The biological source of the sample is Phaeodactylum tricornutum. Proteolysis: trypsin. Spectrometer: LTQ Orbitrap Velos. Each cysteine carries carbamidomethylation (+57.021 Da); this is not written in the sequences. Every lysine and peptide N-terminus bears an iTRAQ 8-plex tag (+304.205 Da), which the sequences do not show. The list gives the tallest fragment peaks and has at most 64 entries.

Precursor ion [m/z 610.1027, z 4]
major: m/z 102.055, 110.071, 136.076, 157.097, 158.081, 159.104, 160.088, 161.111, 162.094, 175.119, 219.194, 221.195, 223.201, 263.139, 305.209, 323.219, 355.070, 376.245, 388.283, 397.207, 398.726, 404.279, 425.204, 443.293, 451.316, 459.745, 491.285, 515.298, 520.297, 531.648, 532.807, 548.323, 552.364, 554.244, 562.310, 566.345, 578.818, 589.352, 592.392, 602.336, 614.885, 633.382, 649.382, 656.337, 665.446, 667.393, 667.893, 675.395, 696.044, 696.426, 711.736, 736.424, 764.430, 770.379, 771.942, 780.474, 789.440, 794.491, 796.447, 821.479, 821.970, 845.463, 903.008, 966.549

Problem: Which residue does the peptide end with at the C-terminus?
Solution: Arginine [R].

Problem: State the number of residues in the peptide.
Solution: 17 residues.

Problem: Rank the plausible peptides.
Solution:
1. GSALYVAHGKPAQVFQR, 0.99

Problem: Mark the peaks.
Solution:
110.071 Imm-H
136.076 Imm-Y
175.119 y1
305.209 cleaved tag
491.285 y10^3+
520.297 b3
531.648 b10^3+
602.336 y13^3+
633.382 b4
667.893 y9^2+
736.424 y10^2+
771.942 y11^2+
796.447 b5
821.479 y12^2+
845.463 y7
903.008 y13^2+
966.549 b7

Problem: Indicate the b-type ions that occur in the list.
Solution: b3, b4, b5, b7 and b10.

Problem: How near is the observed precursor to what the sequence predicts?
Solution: The deviation from the calculated m/z of 610.1036 is -1.4 ppm.

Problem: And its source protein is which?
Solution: Cryptochrome DASH (CPF2, B7FV99), residues 135 to 151.

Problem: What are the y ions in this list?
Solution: y1, y7, y9, y10, y11, y12 and y13.